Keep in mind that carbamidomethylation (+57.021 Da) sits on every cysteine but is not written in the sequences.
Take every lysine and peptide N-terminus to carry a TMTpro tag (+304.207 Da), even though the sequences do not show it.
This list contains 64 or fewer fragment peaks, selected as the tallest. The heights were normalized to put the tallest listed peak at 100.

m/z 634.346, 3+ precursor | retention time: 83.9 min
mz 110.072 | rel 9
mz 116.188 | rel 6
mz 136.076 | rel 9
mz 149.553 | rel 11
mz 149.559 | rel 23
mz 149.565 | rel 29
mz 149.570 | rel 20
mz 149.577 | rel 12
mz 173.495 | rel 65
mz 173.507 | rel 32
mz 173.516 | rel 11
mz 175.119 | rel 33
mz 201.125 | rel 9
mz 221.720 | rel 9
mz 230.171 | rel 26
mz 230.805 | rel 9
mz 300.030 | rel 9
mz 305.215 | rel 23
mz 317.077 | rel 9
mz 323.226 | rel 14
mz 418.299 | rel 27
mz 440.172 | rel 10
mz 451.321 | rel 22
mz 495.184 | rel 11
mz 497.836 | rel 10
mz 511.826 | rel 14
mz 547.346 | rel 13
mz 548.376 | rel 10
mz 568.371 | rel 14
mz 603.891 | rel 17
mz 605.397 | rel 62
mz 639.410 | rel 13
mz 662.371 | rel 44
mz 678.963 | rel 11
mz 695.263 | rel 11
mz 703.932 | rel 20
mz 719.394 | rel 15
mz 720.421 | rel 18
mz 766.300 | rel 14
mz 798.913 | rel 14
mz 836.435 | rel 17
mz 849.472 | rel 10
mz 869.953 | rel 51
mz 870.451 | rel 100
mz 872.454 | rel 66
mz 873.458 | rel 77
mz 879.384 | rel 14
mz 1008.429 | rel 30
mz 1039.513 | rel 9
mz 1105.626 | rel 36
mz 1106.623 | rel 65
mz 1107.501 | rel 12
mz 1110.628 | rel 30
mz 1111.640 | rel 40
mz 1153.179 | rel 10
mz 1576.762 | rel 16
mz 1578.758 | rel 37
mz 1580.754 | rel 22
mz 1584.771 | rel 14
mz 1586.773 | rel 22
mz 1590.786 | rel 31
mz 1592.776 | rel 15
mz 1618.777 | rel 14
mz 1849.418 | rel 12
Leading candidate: GKVELAAECCR
Certainty: 90%
Molecular formula: C67[13C]14H139N19[15N]4O24S2
Theoretical neutral mass: 1900.0156 Da
Backbone bonds with an ion: 8 of 10
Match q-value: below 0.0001
Taxon: Mus musculus
Neutral mass: 1900.016 Da
Stretches of unproven order: G1-K2
Annotation:
mz,ion
175.12,y1
305.22,tag ion
495.18,y3
511.83,b4++
568.37,b5++
603.89,b6++
639.41,b7++
695.26,y5
703.93,b8++
766.30,y6
879.38,y7
1008.43,y8
1107.50,y9

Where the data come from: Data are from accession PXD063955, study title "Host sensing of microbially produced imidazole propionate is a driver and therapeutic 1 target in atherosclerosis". Sample from Mus musculus. The proteins had been digested by trypsin. The measurements used Orbitrap Fusion as the mass spectrometer and HCD for fragmentation.